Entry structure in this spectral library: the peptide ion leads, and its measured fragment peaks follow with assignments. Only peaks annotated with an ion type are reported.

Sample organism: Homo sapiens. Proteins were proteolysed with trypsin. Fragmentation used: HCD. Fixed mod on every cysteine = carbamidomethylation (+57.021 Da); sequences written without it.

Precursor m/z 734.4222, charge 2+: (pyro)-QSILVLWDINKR
175.119 [9] y1,
312.155 [10] b3,
397.245 [33] a4,
425.241 [63] b4,
524.306 [35] b5,
530.339 [12] y4,
645.372 [18] y5,
831.452 [81] y6,
944.535 [100] y7,
1043.602 [30] y8
Confidence: 99%

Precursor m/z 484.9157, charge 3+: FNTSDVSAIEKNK
102.055 [10] immonium E,
120.081 [100] immonium F,
129.102 [47] y1-H2O,
130.086 [9] y1-NH3,
147.113 [11] y1,
240.134 [11] int(VSA-H2O),
244.129 [3] y2-NH3,
245.092 [5] b2-NH3,
258.144 [4] int(VSA),
261.156 [9] y2,
262.119 [5] b2,
286.103 [6] int(TSD-H2O),
304.114 [6] int(TSD),
389.251 [5] y3,
500.282 [4] y4-H2O,
518.294 [9] y4,
631.375 [5] y5,
702.415 [6] y6,
789.447 [11] y7
Confidence: 99%